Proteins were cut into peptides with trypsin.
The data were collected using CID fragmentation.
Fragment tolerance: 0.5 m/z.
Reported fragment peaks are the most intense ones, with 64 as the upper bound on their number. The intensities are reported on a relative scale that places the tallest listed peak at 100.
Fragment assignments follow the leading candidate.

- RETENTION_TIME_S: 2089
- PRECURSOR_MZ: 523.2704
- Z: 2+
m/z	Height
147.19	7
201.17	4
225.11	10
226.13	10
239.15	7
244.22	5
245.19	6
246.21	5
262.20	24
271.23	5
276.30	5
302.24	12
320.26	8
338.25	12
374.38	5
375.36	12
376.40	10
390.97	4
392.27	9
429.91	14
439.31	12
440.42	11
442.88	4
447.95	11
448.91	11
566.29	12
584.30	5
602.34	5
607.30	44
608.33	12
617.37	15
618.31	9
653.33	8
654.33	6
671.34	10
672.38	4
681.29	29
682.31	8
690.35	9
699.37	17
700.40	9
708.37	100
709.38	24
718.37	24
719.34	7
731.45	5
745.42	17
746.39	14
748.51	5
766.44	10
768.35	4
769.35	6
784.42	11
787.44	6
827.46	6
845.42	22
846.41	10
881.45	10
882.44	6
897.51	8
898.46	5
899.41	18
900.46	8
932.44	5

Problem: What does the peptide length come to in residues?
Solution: The peptide is 9 residues long.

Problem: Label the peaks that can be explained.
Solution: {"147.19": "y1 +K", "262.20": "y2 +D", "375.36": "y3 +I", "607.30": "y5 +TM", "708.37": "y6 +T", "845.42": "y7 +H", "932.44": "y8 +S", "201.17": "b2 +LS", "338.25": "b3 +H", "439.31": "b4 +T", "671.34": "b6 +TM", "784.42": "b7 +I", "899.41": "b8 +D", "244.22": "y2-H2O", "690.35": "y6-H2O", "827.46": "y7-H2O", "320.26": "b3-H2O", "653.33": "b6-H2O", "766.44": "b7-H2O", "881.45": "b8-H2O", "608.33": "y5 isotope", "672.38": "b6 isotope", "709.38": "y6 isotope", "846.41": "y7 isotope", "882.44": "b8-H2O isotope", "900.46": "b8 isotope"}

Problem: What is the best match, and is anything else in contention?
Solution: LSHTTMIDK
How sure: very high, 99%
Competing matches: none found

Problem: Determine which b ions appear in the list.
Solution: b2, b3, b4, b6, b7 and b8.

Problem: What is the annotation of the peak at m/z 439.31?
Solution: At m/z 439.31 the ion is b4, which denotes the first 4 residues (LSHT), charge 1+.